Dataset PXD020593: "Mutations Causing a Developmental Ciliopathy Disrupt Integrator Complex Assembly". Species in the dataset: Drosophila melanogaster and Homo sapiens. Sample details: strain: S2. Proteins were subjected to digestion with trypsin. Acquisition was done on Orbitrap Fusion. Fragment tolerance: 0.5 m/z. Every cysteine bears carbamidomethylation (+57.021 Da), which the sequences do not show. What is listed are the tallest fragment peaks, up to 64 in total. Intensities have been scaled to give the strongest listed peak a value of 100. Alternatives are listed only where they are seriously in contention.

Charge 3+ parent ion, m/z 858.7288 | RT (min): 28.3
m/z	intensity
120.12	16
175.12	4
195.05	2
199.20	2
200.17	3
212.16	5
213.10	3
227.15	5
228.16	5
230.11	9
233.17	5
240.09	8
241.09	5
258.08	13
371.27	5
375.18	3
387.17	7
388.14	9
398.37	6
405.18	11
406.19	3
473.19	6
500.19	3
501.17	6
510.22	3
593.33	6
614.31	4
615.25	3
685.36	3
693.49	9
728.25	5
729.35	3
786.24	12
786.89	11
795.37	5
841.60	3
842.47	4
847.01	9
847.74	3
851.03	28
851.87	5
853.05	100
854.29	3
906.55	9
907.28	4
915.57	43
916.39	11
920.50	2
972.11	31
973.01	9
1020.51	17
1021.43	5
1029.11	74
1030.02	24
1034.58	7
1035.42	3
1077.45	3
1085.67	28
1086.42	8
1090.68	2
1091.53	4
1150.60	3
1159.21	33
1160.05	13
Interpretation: QEFINLEEGEAEQFDREFTSR
Match confidence: 99%
Formula: C111H164N30O41
Error: -1.0 ppm
Matched intensity: 69%
Order taken from the database: Q1-E2, G9-E10, A11-E12, Q13-D15, R16-E17, F18-S20
Fragment matches: 120.12: imm F | 175.12: y1 | 230.11: a2 | 240.09: b2-H2O | 258.08: b2 | 387.17: b3-H2O | 388.14: b3-NH3 | 398.37: y6²⁺ | 405.18: b3 | 406.19: b3+i | 501.17: b4-NH3 | 510.22: y4 | 593.33: y9²⁺ | 614.31: b5-H2O | 693.49: y11²⁺ | 786.24: y13²⁺ | 795.37: y6 | 851.03: y14²⁺ | 853.05: precursor-H2O³⁺ | 906.55: y15-H2O²⁺ | 915.57: y15²⁺ | 972.11: y16²⁺ | 1029.11: y17²⁺ | 1085.67: y18²⁺ | 1159.21: y19²⁺